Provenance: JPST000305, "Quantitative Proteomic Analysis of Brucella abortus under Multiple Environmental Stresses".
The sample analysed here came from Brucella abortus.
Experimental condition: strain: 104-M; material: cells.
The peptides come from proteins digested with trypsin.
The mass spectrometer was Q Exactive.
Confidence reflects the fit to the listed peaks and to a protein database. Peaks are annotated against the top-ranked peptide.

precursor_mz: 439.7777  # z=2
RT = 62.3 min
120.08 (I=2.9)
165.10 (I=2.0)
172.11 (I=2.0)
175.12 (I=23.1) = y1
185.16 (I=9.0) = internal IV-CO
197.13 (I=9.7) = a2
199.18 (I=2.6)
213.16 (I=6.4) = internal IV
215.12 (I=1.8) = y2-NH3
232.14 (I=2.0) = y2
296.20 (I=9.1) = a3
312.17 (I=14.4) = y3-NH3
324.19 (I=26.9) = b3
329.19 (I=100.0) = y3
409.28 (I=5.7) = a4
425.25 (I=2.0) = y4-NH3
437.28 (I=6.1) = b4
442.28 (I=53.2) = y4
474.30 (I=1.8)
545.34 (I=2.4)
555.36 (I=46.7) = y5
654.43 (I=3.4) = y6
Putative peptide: [Gln->pyro-Glu]-QIVLLPGR, 99%
Chemical formula: C41H71N11O10
Mass error: +2.6 ppm
Matched intensity: 96%
Cleavages seen: 6 of 7
Order not fixed by the main ion series: Q1-I2